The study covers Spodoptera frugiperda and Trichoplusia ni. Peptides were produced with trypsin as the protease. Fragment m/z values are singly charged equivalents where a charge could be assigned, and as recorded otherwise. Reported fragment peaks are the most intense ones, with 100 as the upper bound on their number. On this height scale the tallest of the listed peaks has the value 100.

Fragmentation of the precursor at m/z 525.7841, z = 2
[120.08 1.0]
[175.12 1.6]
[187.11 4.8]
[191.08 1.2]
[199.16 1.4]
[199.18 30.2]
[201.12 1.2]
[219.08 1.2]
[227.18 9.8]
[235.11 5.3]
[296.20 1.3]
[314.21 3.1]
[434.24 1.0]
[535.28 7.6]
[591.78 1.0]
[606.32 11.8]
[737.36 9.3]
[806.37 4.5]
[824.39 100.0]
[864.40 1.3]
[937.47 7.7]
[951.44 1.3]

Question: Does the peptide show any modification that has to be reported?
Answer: No, none to report.

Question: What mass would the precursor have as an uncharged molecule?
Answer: 1049.554 Da, found by subtracting 1.00728 from the m/z and multiplying the difference by 2.

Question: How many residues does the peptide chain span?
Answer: A total of 10 residues.

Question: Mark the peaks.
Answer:
mz,ion
175.12,y1
191.08,int SM-CO
199.18,a2
201.12,int IS
219.08,int SM
227.18,b2
296.20,b3-H2O
314.21,b3
434.24,y4
535.28,y5
606.32,y6
737.36,y7
824.39,y8
937.47,y9

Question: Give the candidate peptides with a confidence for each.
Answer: IISMATTGTR, near certain